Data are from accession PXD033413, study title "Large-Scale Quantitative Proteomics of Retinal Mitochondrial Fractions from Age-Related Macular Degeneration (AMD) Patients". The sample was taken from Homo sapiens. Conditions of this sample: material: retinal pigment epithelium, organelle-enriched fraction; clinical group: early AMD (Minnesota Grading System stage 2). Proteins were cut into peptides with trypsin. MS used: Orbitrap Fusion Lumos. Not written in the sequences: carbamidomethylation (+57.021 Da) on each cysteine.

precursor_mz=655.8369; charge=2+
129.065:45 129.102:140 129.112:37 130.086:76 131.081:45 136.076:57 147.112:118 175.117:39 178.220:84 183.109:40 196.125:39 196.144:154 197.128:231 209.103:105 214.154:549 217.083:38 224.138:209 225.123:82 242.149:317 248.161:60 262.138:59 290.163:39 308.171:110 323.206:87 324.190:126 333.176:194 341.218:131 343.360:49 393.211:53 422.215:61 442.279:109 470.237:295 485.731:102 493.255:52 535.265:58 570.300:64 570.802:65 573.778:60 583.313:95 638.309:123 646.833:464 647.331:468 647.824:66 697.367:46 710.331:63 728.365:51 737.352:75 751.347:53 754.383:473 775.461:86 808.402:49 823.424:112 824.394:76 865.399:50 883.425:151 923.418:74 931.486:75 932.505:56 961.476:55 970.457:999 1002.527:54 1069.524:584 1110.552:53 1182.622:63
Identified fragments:
129.10: y1-H2O
130.09: y1-NH3
147.11: y1
209.10: int HA
214.15: a2
217.08: int SE
224.14: b2-H2O
225.12: b2-NH3
242.15: b2
262.14: y2
323.21: b3-H2O
324.19: b3-NH3
333.18: y3
341.22: b3
422.22: int GNIH
470.24: y4
485.73: y9^2
535.27: y10^2
573.78: b11-H2O^2
583.31: y5
646.83: precursor-H2O^2
647.33: precursor-NH3^2
697.37: y6
728.37: b7
737.35: y7-NH3
754.38: y7
823.42: b8-H2O
883.43: y8
961.48: b9-NH3
970.46: y9
1069.52: y10
1182.62: y11
ID: QLVSEGNIHADK
Certainty: 99%
Formula: C55H91N17O20
Theoretical neutral mass: 1309.6626 Da
Precursor error: -2.6 ppm
Bonds covered: 11 of 11
Protein match: Spectrin beta chain, non-erythrocytic 2 (SPTBN2, O15020)
Residues: 1237-1248
Protein's organism: Homo sapiens
Neutral mass: 1309.659 Da
Residues whose order the peaks leave open: none